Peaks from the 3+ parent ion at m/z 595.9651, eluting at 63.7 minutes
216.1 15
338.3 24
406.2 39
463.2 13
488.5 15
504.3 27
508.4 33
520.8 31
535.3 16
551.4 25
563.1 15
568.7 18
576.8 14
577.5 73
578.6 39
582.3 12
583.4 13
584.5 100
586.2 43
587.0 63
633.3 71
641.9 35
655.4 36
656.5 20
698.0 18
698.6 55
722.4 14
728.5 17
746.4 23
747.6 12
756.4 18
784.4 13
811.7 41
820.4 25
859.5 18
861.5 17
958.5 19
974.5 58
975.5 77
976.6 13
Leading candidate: HTAIQFLNDLENDQK
Confidence: 99%
Modified residues: none; Calculated mass: 1784.8693 Da; Precursor error: +2.3 ppm; Matched intensity: 50%; Cleavages seen: 8 of 14; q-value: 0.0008; Observed mass: 1784.873 Da
Annotated peaks:
m/z 504.3: y(4)
m/z 633.3: y(5)
m/z 746.4: y(6)
m/z 861.5: y(7)
m/z 975.5: y(8)
m/z 488.5: y(8)²⁺
m/z 551.4: b(5)
m/z 406.2: b(7)²⁺
m/z 463.2: b(8)²⁺
m/z 520.8: b(9)²⁺
m/z 577.5: b(10)²⁺
m/z 641.9: b(11)²⁺
m/z 756.4: b(13)²⁺
m/z 820.4: b(14)²⁺
m/z 958.5: y(8)-NH3
m/z 698.6: b(12)²⁺ or b(6)
m/z 811.7: b(14)-H2O²⁺ or b(7)
m/z 976.6: y(8) isotope

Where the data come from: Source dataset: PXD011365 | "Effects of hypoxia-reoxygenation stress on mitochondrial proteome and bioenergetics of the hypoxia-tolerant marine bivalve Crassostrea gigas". Material from Magallana gigas was analysed. Sample details: material: gill mitochondria. The digestion used trypsin. Fragmentation | CID. Fragment masses are of low resolution, good to about 0.5 m/z.